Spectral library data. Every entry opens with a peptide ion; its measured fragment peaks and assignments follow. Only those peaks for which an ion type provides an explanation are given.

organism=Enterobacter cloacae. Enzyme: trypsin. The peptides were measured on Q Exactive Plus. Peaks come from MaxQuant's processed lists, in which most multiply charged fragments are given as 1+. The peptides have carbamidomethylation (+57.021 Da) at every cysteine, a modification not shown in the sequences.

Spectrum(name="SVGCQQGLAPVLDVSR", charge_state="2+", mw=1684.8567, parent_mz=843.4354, mz_values=np.array([133.043,159.113,175.118,185.165,186.087,187.107,213.160,218.059,226.118,257.124,262.151,346.119,361.220,376.166,381.251,404.164,476.248,589.333,785.454,856.491,883.411,969.581,1026.599,1137.625,1154.659,1265.683,1282.716]), intensity_values=np.array([42,54,103,25,20,58,50,66,33,58,59,59,133,31,20,27,53,83,1000,637,42,72,743,64,174,73,103]), ion=["immonium C(cam)","a2","y1","internal VL-CO","internal QG","b2","internal VL","internal GC","b3-H2O","internal QQ","y2","internal GCQ","y3","a4","internal LAPV","b4","y4","y5","y7","y8","b9-H2O","y9","y10","y11-NH3","y11","y12-NH3","y12"])
Match probability: 99%

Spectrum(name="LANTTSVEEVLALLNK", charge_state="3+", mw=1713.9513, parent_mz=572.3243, mz_values=np.array([129.103,130.086,147.113,157.134,185.129,185.165,201.124,213.160,216.099,228.135,229.119,241.082,244.130,259.093,261.157,284.198,298.213,299.173,340.151,357.213,358.164,374.241,397.284,400.220,413.243,483.256,487.326,501.270,558.363,570.292,588.305,669.361,670.345,671.448,687.370,770.516,798.408,799.389,816.412,899.561,927.446,928.434,945.456,1026.521,1027.506,1028.610,1044.526]), intensity_values=np.array([210,39,96,225,324,125,59,76,78,56,93,82,107,150,542,41,213,60,40,70,71,410,37,45,58,69,485,67,1000,117,56,92,119,959,67,236,62,90,108,197,84,142,206,40,46,101,77]), ion=["y1-H2O","y1-NH3","y1","a2","b2","internal VL-CO","internal VE-CO","internal VL","internal NT","internal LN","internal VE","internal EE-H2O","y2-NH3","internal EE","y2","internal VLA","internal LAL","b3","internal VEE-H2O","y3-NH3","internal VEE","y3","internal VLAL","b4","internal EVLA","b5-H2O","y4","b5","y5","b6-H2O","b6","b7-H2O","b7-NH3","y6","b7","y7","b8-H2O","b8-NH3","b8","y8","b9-H2O","b9-NH3","b9","b10-H2O","b10-NH3","y9","b10"])
Match probability: 99%

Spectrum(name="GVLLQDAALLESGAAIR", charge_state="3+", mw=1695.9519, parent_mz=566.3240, mz_values=np.array([129.103,157.098,157.134,158.092,175.119,185.129,199.181,215.139,216.099,227.176,242.150,243.134,244.094,256.166,258.109,270.181,287.135,288.203,315.131,357.177,359.241,371.193,383.266,386.167,428.214,430.278,470.260,487.300,556.320,574.332,685.364,697.394,703.375,751.397,768.425,798.450,816.459,863.498,881.510,929.544,1000.579,1071.616,1186.642]), intensity_values=np.array([283,126,35,28,212,29,89,55,28,67,40,86,47,31,107,294,53,76,43,33,157,64,44,48,33,131,45,465,39,1000,207,35,925,28,199,70,469,32,122,157,100,47,56]), ion=["a2","b2","internal AL-CO","y1-NH3","y1","internal AL","internal LL-CO","internal LE-CO","internal SGA","internal LL","internal LQ","internal LE","internal QD","internal AAL","internal DAA","b3","internal SGAA","y2","internal QDA","internal LQD","y3","internal DAAL","b4","internal QDAA","internal LQDA","y4","internal LLQD","y5","y6-H2O","y6","y7-H2O","b7","y7","b8-NH3","b8","y8-H2O","y8","b9-H2O","b9","y9","y10","y11","y12"])
Match probability: 99%

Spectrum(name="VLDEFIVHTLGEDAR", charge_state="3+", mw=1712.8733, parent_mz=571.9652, mz_values=np.array([120.081,158.092,175.120,185.165,201.123,213.160,217.083,229.117,233.166,237.135,239.115,245.078,246.157,249.124,261.160,277.118,328.188,338.183,358.161,361.184,374.134,390.203,392.146,505.231,547.248,604.301,660.333,693.856,761.381,880.428,898.441,979.497,997.509,1110.592,1239.661,1257.669,1368.696,1483.718,1501.731,1614.814]), intensity_values=np.array([155,21,105,736,27,193,43,65,47,59,32,276,641,20,43,61,57,18,66,38,17,29,420,225,190,47,182,44,530,237,1000,133,649,167,24,152,68,144,364,117]), ion=["immonium F","y1-NH3","y1","a2","internal LD-CO","b2","internal DE-CO","internal LD","internal FI-CO","internal VH","internal HT","internal DE","y2","internal EF-CO","internal FI","internal EF","b3","internal VHT","internal LDE","y3","internal DEF-H2O","internal EFI","internal DEF","internal LDEF","y5","b5","y6","y12(2+)","y7","y8-H2O","y8","y9-H2O","y9","y10","y11-H2O","y11","y12-H2O","y13-H2O","y13","y14"])
Match probability: 99%

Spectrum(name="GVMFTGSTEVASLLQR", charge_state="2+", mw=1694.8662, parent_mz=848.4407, mz_values=np.array([249.124,288.138,303.178,306.144,380.165,407.213,416.262,435.207,437.187,508.260,518.243,529.346,536.254,575.267,616.380,662.296,687.418,786.486,915.531,1016.577,1103.610,1142.620,1160.631,1243.666,1261.679,1390.740,1408.748,1521.774,1539.787]), intensity_values=np.array([60,315,73,24,63,38,104,32,30,37,23,67,41,40,240,31,410,337,296,344,314,69,1000,118,885,88,306,42,48]), ion=["internal FT","b3","y2","internal FTG","internal MFT","a4","y3","b4","internal MFTG","a5","b5-H2O","y4","b5","b6-H2O","y5","b7-H2O","y6","y7","y8","y9","y10","y11-H2O","y11","y12-H2O","y12","y13-H2O","y13","b15","y14"])
Match probability: 99%

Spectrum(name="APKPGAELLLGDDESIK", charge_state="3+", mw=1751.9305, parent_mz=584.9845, mz_values=np.array([129.103,141.103,147.113,260.197,297.193,347.233,355.163,382.719,468.245,476.273,581.330,591.298,651.349,706.328,746.427,763.348,876.433,989.514]), intensity_values=np.array([158,45,87,63,48,104,80,101,83,95,74,155,600,183,73,1000,562,150]), ion=["y1-H2O","a2","y1","y2","b3","y3","internal PGAE","b8(2+)","internal PGAEL","y4","internal PGAELL","y5","b7","y6","b8-H2O","y7","y8","y9"])
Match probability: 99%